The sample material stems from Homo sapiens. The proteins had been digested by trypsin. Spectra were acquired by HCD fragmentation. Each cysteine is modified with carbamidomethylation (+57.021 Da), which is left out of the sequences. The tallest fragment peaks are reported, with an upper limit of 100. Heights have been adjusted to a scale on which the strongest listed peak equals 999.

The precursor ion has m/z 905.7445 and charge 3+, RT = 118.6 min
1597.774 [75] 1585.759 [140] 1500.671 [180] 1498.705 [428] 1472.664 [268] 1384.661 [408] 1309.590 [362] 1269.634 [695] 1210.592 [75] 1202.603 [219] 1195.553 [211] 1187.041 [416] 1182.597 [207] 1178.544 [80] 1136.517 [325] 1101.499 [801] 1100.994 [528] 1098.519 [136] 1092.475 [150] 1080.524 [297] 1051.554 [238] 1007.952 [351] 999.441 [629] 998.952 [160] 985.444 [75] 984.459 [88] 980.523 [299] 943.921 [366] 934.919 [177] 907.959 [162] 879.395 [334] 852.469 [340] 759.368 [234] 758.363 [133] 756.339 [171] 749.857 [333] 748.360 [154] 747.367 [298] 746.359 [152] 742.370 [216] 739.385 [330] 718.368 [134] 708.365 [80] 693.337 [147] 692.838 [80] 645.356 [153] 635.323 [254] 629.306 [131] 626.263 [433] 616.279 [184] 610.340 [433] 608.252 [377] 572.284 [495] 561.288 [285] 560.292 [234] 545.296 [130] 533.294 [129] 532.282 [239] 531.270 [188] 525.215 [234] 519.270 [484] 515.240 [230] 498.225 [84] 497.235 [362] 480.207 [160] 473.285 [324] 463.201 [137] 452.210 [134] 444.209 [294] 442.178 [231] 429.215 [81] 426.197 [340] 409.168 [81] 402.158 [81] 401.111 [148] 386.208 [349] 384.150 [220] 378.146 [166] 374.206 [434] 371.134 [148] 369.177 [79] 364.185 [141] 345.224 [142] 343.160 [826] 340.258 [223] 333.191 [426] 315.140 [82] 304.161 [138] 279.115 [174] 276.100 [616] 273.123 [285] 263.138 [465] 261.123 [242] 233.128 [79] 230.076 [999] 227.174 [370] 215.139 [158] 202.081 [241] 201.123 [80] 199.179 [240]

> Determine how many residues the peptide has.
A total of 23 residues.

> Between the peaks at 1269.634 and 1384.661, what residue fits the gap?
The residue matching the gap of 115.027 is asparagine (N) with deamidation, residue mass 115.027.

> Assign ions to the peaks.
202.081 -> a2, 215.139 -> internal IT, 230.076 -> b2, 343.160 -> b3, 345.224 -> y3, 426.197 -> b4-H2O, 444.209 -> b4, 473.285 -> y4, 497.235 -> b5-H2O, 498.225 -> b5-NH3, 515.240 -> b5, 610.340 -> y5, 635.323 -> y11^2, 692.838 -> y12^2, 739.385 -> y6, 749.857 -> y13^2, 852.469 -> y7, 879.395 -> y15^2, 934.919 -> y16-H2O^2, 943.921 -> y16^2, 980.523 -> y8, 998.952 -> y17-H2O^2, 999.441 -> y17-NH3^2, 1007.952 -> y17^2, 1051.554 -> y9, 1092.475 -> y18-NH3^2, 1100.994 -> y18^2, 1101.499 -> y18^2 iso1, 1136.517 -> y19^2, 1178.544 -> y20-NH3^2, 1182.597 -> y10, 1187.041 -> y20^2, 1269.634 -> y11, 1384.661 -> y12, 1498.705 -> y13, 1597.774 -> y14

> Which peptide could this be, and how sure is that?
NDITAWQECVNN(deam)SMAQLEHQAVR (98%)